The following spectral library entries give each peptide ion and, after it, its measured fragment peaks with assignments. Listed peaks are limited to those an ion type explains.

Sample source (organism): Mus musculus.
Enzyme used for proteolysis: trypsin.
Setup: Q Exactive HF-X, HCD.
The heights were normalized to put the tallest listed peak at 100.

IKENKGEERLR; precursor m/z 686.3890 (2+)
175.119  46 y1,
242.187  12 b2,
288.204  9 y2,
371.227  8 b3,
444.305  17 y3,
501.278  23 y8(2+),
565.797  16 y9(2+),
573.345  16 y4,
677.877  100 precursor-17(2+),
742.390  8 y6-17,
759.407  17 y6,
1130.588  10 y9
Match probability: 99%

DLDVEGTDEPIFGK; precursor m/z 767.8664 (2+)
120.081  30 imm(F),
129.102  67 y1-18,
187.108  26 y2-17,
201.124  76 a2,
204.134  20 y2,
215.103  11 internal DV,
229.118  56 b2,
344.145  100 b3,
351.203  29 y3,
358.214  5 internal PIF,
415.221  10 a4,
443.214  10 b4,
561.341  32 y5,
672.378  5 y6-18,
690.383  9 y6,
805.408  8 y7,
906.454  7 y8,
945.467  5 y9-18,
963.479  35 y9,
1074.511  9 y10-18,
1092.522  26 y10,
1191.594  7 y11,
1306.627  6 y12
Match probability: 99%

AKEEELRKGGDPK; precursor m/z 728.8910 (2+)
101.107  1 imm(K),
129.103  19 y1-18,
130.087  1 y1-17,
147.113  8 y1,
200.140  3 b2,
226.156  12 y2-18,
244.166  100 y2,
311.170  1 b3-18,
329.182  2 b3,
473.234  1 y5,
601.333  2 y6,
607.315  14 b11(2+),
629.319  2 y11(2+),
719.885  6 precursor-18(2+),
984.545  1 b8,
1128.606  2 y10,
1196.598  2 b11-17,
1213.620  67 b11,
1257.648  2 y11
Match probability: 99%